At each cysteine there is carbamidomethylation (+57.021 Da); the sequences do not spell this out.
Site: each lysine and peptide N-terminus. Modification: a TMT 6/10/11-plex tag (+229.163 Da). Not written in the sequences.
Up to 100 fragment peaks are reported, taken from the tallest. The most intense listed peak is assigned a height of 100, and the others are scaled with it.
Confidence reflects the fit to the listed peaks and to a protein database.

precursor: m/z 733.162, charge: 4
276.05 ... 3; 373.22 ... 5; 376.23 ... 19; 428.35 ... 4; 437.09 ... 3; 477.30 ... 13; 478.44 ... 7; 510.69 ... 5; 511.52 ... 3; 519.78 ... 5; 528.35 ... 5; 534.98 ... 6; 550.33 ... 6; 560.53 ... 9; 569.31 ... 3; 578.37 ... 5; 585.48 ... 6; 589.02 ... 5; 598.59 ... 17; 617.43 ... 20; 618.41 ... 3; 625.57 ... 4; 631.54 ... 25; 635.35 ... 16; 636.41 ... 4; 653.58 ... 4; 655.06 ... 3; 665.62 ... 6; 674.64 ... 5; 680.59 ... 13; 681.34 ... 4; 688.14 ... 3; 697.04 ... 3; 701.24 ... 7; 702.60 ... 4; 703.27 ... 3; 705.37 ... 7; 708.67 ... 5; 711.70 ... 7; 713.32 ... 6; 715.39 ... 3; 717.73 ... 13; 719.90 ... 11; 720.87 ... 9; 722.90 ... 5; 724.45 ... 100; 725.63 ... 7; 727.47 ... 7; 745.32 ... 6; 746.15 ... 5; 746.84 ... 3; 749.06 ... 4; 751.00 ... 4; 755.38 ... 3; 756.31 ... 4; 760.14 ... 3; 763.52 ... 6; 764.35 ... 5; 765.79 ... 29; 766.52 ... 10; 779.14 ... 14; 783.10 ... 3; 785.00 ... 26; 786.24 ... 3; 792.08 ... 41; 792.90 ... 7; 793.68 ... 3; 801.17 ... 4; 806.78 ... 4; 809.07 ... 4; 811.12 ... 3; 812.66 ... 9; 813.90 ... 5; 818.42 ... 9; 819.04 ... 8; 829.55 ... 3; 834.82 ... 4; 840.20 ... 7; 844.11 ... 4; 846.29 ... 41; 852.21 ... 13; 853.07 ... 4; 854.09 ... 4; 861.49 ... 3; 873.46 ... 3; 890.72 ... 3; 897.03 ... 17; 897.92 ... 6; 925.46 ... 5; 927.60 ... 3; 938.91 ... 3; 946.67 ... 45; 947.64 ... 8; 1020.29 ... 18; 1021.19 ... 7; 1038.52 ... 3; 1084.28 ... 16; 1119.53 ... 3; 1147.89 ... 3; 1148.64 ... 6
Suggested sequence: RNENLVITGNNQPIVFQQGTTK
Reliability: confident, 99%
Competing matches: n/a
PTMs: only the fixed ones
Bond coverage: 9 of 21
Source protein: Beta-sarcoglycan (SGCB, Q16585)
Precursor neutral mass: 2928.619 Da
Labelled peaks:
376.23: y1
477.30: y2
578.37: y3
617.43: y4-H2O
635.35: y4
636.41: y4 M+1
763.52: y5
792.08: b12^2
897.03: b14^2
946.67: b15^2
1020.29: b16^2
1038.52: y7
1084.28: b17^2

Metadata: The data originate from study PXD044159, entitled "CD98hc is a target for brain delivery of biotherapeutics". The sample derives from Homo sapiens. Proteins were subjected to digestion with trypsin. Acquired on Orbitrap Fusion with CID. Expect fragment mass errors of up to 0.5 m/z.